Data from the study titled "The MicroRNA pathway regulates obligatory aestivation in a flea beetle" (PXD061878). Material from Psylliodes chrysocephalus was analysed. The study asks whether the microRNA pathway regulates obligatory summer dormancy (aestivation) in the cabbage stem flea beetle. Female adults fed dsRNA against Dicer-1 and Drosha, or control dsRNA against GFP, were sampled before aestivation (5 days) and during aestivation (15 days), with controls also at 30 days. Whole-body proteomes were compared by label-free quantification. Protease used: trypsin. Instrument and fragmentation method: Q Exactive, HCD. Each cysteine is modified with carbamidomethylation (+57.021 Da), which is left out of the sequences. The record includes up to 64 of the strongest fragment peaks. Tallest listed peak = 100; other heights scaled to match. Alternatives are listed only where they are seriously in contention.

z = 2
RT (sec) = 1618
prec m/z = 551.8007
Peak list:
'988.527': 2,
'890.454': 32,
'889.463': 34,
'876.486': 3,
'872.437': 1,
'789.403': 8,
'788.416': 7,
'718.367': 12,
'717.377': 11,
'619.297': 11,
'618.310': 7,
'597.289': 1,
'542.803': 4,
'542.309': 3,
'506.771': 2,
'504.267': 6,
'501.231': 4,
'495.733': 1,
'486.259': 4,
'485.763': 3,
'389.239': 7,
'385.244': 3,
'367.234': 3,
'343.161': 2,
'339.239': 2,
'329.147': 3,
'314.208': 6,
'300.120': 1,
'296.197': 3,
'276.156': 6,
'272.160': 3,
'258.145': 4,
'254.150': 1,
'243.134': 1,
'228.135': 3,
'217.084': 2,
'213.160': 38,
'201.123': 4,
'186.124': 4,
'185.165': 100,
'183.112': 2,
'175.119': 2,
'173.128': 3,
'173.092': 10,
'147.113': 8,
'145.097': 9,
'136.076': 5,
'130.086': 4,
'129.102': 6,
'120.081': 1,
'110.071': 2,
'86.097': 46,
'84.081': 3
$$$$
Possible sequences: {"LVTAVN[+0.9840]DIEK": "moderate, 80%", "LVTAVNDIEK isolated at M+1": "very weak, 15%"}
Deamidation and a 13C precursor both add about 1 Da.
Species: Psylliodes chrysocephalus | Measured neutral mass: 1101.587 Da
Peaks accounted for for the first candidate: 147.113 y1; 276.156 y2; 389.239 y3; 504.267 y4; 619.297 y5; 718.367 y6; 789.403 y7; 890.454 y8; 213.160 b2; 314.208 b3; 385.244 b4; 129.102 y1-H2O; 130.086 y1-NH3; 258.145 y2-H2O; 486.259 y4-H2O; 872.437 y8-H2O; 296.197 b3-H2O; 367.234 b4-H2O; 185.165 a2; 542.803 parent-H2O++; 145.097 internal TA-CO; 173.092 internal TA; 173.128 internal VT-CO; 183.112 internal VT-H2O; 201.123 internal VT; 243.134 internal IE; 254.150 internal VTA-H2O; 272.160 internal VTA; 84.081 imm. K-NH3; 86.097 imm. L/I